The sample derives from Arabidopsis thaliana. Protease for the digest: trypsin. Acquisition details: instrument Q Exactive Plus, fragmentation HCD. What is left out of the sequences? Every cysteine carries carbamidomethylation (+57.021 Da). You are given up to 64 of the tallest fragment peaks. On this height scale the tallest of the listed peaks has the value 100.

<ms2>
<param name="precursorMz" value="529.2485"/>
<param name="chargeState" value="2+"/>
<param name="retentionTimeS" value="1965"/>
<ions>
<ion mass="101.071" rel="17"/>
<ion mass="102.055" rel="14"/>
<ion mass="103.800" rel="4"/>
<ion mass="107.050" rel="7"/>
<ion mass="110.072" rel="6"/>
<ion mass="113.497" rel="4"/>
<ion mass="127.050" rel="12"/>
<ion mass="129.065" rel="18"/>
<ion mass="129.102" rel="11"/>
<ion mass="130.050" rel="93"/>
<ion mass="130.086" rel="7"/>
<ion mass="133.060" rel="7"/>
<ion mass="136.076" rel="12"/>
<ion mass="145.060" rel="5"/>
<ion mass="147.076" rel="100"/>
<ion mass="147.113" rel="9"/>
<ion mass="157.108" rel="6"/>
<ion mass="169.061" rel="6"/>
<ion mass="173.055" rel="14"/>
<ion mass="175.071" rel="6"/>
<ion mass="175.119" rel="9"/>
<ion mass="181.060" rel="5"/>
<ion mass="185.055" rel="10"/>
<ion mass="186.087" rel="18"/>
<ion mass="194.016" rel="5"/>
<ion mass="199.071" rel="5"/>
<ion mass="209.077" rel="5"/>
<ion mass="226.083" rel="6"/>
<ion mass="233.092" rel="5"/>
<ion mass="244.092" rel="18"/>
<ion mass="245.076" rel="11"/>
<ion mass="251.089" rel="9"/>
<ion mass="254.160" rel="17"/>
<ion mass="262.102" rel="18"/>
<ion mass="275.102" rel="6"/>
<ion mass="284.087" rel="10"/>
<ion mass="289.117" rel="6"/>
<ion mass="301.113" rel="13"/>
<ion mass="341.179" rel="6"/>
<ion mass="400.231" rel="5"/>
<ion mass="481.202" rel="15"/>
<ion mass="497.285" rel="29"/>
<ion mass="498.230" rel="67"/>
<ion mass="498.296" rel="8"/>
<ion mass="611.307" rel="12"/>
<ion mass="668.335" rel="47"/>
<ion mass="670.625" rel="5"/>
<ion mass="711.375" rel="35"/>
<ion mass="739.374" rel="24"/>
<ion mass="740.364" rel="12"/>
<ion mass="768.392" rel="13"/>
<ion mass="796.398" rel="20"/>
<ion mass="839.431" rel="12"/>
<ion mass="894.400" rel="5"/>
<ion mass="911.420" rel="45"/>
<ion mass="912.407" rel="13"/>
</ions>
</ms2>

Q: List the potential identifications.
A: RPEDIGAGDQ [very strong, 99%]

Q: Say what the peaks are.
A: 101.071: Q immonium; 102.055: E immonium; 129.065: y(1)-H2O; 130.050: y(1)-NH3; 145.060: internal-GD-CO; 147.076: y(1); 173.055: internal-GD; 186.087: internal-GAG; 244.092: y(2)-H2O; 245.076: y(2)-NH3; 254.160: b(2); 262.102: y(2); 301.113: y(3)-H2O; 481.202: b(4)-NH3; 498.230: b(4); 611.307: b(5); 668.335: b(6); 711.375: a(7); 739.374: b(7); 796.398: b(8); 894.400: b(9)-NH3; 911.420: b(9)

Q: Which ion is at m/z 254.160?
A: At m/z 254.160 the ion is b(2), which denotes the first 2 residues (RP), charge 1+.

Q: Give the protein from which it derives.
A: S-adenosylmethionine synthase 2 (SAM2, P17562), residues 114 to 123 (other genes whose proteins hold it: 2).

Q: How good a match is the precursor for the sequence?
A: The computed m/z is 529.2491; the error is therefore -1.1 ppm.